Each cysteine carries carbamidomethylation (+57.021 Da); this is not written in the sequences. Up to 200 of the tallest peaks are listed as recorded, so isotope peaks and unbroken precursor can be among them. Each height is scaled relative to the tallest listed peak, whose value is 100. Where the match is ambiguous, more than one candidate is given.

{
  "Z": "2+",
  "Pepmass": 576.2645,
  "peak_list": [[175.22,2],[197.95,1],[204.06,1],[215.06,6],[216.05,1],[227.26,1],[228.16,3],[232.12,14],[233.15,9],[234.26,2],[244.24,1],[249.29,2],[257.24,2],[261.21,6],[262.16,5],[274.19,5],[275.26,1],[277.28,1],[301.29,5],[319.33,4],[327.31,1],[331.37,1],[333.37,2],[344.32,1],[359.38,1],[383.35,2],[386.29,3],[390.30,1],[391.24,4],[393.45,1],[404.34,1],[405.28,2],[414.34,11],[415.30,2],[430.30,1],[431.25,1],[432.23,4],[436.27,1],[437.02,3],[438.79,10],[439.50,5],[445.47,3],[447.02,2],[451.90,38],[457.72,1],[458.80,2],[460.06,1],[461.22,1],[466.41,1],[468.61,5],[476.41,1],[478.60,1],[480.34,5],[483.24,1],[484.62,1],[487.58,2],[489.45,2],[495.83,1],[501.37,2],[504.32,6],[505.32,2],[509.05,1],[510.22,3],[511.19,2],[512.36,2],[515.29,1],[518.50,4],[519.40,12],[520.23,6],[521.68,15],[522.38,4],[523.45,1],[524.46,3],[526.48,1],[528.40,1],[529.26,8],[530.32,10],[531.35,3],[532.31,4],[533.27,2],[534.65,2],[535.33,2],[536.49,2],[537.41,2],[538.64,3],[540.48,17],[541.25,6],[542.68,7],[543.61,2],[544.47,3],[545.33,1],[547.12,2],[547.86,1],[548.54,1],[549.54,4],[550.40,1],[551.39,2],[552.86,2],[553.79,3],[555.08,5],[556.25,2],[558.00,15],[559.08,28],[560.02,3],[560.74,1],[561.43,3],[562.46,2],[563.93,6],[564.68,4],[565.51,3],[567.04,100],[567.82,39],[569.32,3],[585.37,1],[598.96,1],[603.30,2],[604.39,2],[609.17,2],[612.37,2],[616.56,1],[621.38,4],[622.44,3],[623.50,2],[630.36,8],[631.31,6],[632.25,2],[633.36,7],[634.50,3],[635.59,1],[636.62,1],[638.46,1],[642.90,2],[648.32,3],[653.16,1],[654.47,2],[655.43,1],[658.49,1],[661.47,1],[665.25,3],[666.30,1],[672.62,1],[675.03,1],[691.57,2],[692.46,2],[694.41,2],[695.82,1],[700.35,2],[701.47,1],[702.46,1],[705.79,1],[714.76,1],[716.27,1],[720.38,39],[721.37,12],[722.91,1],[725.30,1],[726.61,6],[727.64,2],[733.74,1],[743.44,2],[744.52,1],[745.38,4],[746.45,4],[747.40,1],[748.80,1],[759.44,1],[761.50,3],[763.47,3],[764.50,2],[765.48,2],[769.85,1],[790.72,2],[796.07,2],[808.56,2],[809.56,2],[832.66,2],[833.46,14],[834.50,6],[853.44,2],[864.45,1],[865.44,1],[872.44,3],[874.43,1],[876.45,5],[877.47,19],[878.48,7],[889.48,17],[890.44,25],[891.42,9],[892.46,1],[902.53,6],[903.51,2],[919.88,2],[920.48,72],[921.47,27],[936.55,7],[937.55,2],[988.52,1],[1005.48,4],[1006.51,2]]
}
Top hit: ACSISELEDK
Match confidence: confident, 99%
Close rivals: none
Mods: only the fixed ones | Precursor error: -2.7 ppm | Measured neutral mass: 1150.514 Da | Order not fixed by the main ion series: A1-C2
Assigned peaks:
m/z 262.16: y2
m/z 391.24: y3
m/z 504.32: y4
m/z 633.36: y5
m/z 720.38: y6
m/z 833.46: y7
m/z 920.48: y8
m/z 232.12: b2
m/z 432.23: b4
m/z 519.40: b5
m/z 648.32: b6
m/z 890.44: b8
m/z 1005.48: b9
m/z 902.53: y8-H2O
m/z 451.90: y8-H2O++
m/z 414.34: b4-H2O
m/z 630.36: b6-H2O
m/z 872.44: b8-H2O
m/z 567.04: precursor-H2O++
m/z 415.30: b4-H2O 13C
m/z 505.32: y4 13C
m/z 634.50: y5 13C
m/z 721.37: y6 13C
m/z 834.50: y7 13C
m/z 891.42: b8 13C
m/z 903.51: y8-H2O 13C
m/z 921.47: y8 13C
m/z 1006.51: b9 13C

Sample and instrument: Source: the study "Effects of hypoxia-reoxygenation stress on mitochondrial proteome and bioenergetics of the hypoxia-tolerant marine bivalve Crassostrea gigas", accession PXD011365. Sampled organism(s): Magallana gigas. Sample conditions: material: gill mitochondria; extract: phosphoprotein-enriched mitochondrial proteins. The peptides come from proteins digested with trypsin. Low-resolution MS/MS; allow 0.5 m/z on fragment masses.